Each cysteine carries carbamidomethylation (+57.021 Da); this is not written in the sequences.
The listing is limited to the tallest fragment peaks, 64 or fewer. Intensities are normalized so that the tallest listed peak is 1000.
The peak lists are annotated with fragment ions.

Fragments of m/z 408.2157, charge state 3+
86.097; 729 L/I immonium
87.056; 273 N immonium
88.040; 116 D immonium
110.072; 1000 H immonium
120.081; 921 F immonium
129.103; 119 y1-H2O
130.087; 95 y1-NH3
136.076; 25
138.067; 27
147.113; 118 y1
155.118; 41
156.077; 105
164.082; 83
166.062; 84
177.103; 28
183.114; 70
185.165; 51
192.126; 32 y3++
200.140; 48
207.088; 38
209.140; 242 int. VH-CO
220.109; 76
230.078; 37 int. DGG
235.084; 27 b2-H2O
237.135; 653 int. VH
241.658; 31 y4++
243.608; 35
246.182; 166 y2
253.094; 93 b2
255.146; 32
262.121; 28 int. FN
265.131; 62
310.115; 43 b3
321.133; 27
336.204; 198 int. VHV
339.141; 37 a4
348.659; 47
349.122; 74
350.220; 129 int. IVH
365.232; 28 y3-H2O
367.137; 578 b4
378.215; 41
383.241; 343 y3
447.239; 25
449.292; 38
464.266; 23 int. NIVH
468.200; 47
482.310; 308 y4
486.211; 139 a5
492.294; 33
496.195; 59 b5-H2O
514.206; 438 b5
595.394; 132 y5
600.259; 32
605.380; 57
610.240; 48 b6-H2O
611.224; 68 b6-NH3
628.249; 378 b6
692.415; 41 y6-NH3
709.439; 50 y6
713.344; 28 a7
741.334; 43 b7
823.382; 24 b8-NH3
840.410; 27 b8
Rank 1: HDGGFNIVHVK
Estimated confidence: 0.99
Theoretical neutral mass: 1221.6255 Da
Precursor error: -0.2 ppm
Matched intensity: 86%
Bond coverage: 9 of 10
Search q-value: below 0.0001
Protein: 40S ribosomal protein S4 (FUG_LOCUS55317, A0A4E9D9E9)
Location: 841-851
Species: Gibberella zeae
Stretches of unproven order: H1-D2

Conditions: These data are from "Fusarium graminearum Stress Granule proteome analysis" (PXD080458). The sample material stems from Fusarium graminearum. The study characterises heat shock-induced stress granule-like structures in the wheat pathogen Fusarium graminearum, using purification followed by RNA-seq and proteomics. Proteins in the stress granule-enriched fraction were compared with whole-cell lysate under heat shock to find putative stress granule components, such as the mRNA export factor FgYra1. Stress granule-enriched fraction separated by SDS-PAGE; bands excised and trypsin digested; EASY-nLC-1000 with PepMap C18, 90 min gradient; Q Exactive, positive mode, data-dependent top-10 HCD. Sample details: extract: stress granule-enriched fraction. Protease: trypsin. Instrument: Q Exactive.